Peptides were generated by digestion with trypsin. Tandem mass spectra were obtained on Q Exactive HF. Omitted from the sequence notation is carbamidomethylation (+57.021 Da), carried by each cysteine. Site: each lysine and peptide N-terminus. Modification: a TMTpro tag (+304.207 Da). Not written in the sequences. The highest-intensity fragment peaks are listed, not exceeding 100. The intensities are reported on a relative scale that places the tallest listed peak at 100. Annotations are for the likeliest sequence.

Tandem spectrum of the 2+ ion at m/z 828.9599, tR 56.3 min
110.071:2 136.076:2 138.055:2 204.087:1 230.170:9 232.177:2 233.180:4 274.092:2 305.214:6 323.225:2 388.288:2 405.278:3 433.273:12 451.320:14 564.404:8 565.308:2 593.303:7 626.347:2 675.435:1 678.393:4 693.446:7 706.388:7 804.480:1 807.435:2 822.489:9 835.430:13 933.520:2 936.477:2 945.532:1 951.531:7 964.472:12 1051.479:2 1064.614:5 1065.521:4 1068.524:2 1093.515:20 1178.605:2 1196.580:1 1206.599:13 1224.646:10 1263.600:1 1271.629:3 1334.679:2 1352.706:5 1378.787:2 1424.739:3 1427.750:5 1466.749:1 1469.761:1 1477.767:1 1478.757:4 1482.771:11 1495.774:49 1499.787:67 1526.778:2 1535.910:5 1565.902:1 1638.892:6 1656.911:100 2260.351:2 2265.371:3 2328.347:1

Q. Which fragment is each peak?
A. 305.214 whole tag | 405.278 a1 | 433.273 b1 | 451.320 y1 | 564.404 y2 | 565.308 a2 | 593.303 b2 | 675.435 y3-H2O | 678.393 a3 | 693.446 y3 | 706.388 b3 | 804.480 y4-H2O | 807.435 a4 | 822.489 y4 | 835.430 b4 | 933.520 y5-H2O | 936.477 a5 | 951.531 y5 | 964.472 b5 | 1064.614 y6 | 1065.521 a6 | 1093.515 b6 | 1178.605 a7 | 1206.599 b7 | 1224.646 y7 | 1656.911 precursor

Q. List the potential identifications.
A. QCLEEELK
Chance of being right: 99%

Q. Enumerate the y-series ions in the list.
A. y1, y2, y3, y4, y5, y6 and y7.

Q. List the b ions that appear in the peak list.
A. b1, b2, b3, b4, b5, b6 and b7.

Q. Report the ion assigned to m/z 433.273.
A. m/z 433.273 is assigned as b1, that is, the first residue (Q), charge 1+.